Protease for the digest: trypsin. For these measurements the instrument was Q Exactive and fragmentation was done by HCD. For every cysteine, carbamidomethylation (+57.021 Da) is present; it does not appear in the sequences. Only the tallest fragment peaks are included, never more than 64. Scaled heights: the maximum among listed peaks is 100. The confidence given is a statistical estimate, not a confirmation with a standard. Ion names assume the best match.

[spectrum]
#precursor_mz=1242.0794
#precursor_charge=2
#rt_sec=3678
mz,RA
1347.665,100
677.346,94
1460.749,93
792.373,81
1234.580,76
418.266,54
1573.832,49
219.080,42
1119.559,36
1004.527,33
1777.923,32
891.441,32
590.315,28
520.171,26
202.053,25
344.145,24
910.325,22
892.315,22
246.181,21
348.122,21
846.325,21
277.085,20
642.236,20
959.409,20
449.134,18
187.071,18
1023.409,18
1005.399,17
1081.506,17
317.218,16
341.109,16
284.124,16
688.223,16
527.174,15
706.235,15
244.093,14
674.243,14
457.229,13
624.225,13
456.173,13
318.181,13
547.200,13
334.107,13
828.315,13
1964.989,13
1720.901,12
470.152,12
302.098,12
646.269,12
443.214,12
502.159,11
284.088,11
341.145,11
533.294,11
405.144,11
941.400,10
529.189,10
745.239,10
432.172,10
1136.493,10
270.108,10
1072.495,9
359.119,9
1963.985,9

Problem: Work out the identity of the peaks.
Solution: y2 at 246.181, y3 at 317.218, y4 at 418.266, y5 at 533.294, y6 at 590.315, y7 at 677.346, y8 at 792.373, y9 at 891.441, y10 at 1004.527, y11 at 1119.559, y12 at 1234.580, y13 at 1347.665, y14 at 1460.749, y15 at 1573.832, y16 at 1720.901, y17 at 1777.923, y19 at 1963.985, b2 at 219.080, b3 at 348.122, b4 at 405.144, b5 at 520.171, b7 at 706.235, b9 at 910.325, b10 at 1023.409, b11 at 1136.493, b3-CH4SO at 284.124, b4-CH4SO at 341.145, b5-CH4SO at 456.173, b5-H2O at 502.159, b7-CH4SO at 642.236, b7-H2O at 688.223, b8-H2O at 745.239, b9-CH4SO at 846.325, b9-H2O at 892.315, b10-CH4SO at 959.409, b10-H2O at 1005.399, b11-CH4SO at 1072.495, EG internal at 187.071, GEG internal at 244.093, M[Oxidation]E internal at 277.085, EGD-H2O internal at 284.088, EGD internal at 302.098, GFI internal at 318.181, M[Oxidation]EG internal at 334.107, IDD internal at 344.145, EGDG internal at 359.119, DDLV internal at 443.214, M[Oxidation]EGD internal at 449.134, IIDD internal at 457.229, y19 iso1 at 1964.989

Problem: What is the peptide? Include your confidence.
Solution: AM[Oxidation]EGDGEGFIIIDDLVDSGDTAVK
Confidence: very strong

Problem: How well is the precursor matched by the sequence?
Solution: The m/z calculates to 1242.0783, so the error is +0.9 ppm.

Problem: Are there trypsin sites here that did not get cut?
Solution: No missed sites.